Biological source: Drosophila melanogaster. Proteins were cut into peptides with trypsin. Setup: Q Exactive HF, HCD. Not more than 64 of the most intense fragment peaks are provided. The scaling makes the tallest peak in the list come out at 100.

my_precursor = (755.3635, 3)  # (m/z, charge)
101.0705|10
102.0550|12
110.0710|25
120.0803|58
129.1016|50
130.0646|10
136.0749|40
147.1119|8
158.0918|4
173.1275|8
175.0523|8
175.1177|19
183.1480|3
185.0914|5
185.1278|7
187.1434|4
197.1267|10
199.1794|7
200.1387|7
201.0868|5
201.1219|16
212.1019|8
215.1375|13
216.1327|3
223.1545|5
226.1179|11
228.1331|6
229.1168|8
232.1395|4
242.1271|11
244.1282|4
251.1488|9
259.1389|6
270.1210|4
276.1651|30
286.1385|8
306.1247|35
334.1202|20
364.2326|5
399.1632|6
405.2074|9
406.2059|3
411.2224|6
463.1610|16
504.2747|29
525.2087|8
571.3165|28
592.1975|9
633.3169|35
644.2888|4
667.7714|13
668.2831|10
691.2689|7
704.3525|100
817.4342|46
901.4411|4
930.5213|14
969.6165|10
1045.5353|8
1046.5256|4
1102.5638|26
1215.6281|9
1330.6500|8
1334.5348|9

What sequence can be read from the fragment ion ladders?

Precursor (3+) at m/z 755.3635: neutral mass 2263.069 Da.

y series, C-terminal residue first, counted from water plus a proton (19.018):
y1 175.1177: +156.0999 = R
y2 276.1651: +101.0474 = T
y3 405.2074: +129.0423 = E
y4 504.2747: +99.0673 = V
y5 633.3169: +129.0422 = E
y6 704.3525: +71.0356 = A
y7 817.4342: +113.0817 = L/I
y8 930.5213: +113.0871 = L/I
y9 1045.5353: +115.0140 = D
y10 1102.5638: +57.0285 = G
Whole peptide (MH+) minus the last y ion: 1161.51 = a stretch of undetermined residues

b ladder from the N-terminus, baseline proton = 1.007:
b2 334.1202: +333.1129 = a gap consistent with M(+15.99) + W
b3 463.1610: +129.0408 = E
b4 592.1975: +129.0365 = E
b5 691.2689: +99.0714 = V
b 1334.5348: +643.2659 = a stretch of undetermined residues

Between the cleavages of b 691.2689 and y 1102.5638, by the precursor mass: 471.25 = a stretch of undetermined residues

These steps get as far as {333.1129}EEV{471.25}GDLLAEVETR, leaving the gaps open. Read L as L or I.

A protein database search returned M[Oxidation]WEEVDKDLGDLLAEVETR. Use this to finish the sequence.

The gap of 333.1129 is M[Oxidation]W, calculated 333.115.
The gap of 471.25 is DKDL, calculated 471.233.
The peptide's calculated mass is 2263.068 Da.

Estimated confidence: very likely, 95%
Ion assignments: 102.0550 (imm(E)), 158.0918 (y1-NH3+), 175.1177 (y1+), 185.1278 (internal LA), 201.0868 (internal AE), 201.1219 (internal EV-CO), 229.1168 (internal EV), 244.1282 (y4-NH3++), 259.1389 (y2-NH3+), 270.1210 (b2-CH4SO+), 276.1651 (y2+), 286.1385 (internal DLG), 306.1247 (a2+), 334.1202 (b2+), 399.1632 (b3-CH4SO+), 405.2074 (y3+), 463.1610 (b3+), 504.2747 (y4+), 525.2087 (b8++), 592.1975 (b4+), 633.3169 (y5+), 667.7714 (b11++), 691.2689 (b5+), 704.3525 (y6+), 817.4342 (y7+), 901.4411 (y16++), 930.5213 (y8+), 1045.5353 (y9+), 1102.5638 (y10+), 1334.5348 (b11+)